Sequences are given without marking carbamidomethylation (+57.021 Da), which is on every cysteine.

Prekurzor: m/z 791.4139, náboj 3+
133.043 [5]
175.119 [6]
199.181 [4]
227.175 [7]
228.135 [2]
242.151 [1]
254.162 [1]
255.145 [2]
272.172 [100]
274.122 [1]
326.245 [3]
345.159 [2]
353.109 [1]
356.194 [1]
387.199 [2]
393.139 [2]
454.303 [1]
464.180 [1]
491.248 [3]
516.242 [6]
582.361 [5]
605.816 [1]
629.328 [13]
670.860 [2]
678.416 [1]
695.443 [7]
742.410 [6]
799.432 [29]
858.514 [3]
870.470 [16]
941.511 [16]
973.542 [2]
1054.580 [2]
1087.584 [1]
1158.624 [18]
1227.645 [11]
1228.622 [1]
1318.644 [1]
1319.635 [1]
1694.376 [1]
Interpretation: LLVQQLYDNACIAAGILEDPR, 0.99
Modifications: only the fixed ones
Mass error: -0.3 ppm
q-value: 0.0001
Source protein: Heat shock protein 90, putative (PF3D7_1118200, Q8III6)
Location: 842-862
Species: Plasmodium falciparum
Observed mass: 2371.220 Da
Labelled peaks: 175.12: y1, 272.17: y2, 387.20: y3, 516.24: y4, 629.33: y5, 742.41: y6, 799.43: y7, 870.47: y8, 941.51: y9, 227.18: b2, 326.25: b3, 454.30: b4, 582.36: b5, 695.44: b6, 858.51: b7, 973.54: b8, 1087.58: b9, 1158.62: b10, 1318.64: b11, 254.16: y2-H2O, 255.15: y2-NH3, 678.42: b6-NH3, 199.18: a2, 228.14: VQ internal, 242.15: QL internal, 274.12: CI internal, 345.16: ACI internal, 356.19: VQQ internal, 393.14: YDN internal, 464.18: YDNA internal, 133.04: immonium C(cam)

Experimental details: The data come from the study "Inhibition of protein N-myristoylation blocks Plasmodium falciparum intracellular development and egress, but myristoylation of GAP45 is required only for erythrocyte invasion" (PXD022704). The sample was obtained from Plasmodium falciparum 3D7. Sample conditions: strain: 3D7; material: schizont-stage parasites (saponin-lysed infected erythrocytes); treatment: vehicle (DMSO); time: 11 hours labelling, 34 to 45 hours post-invasion; medium: RPMI 1640 with Albumax II; extract: YnMyr-labelled proteins, neutravidin enriched. Protein cleavage by trypsin. Mass spectrometer: Q Exactive.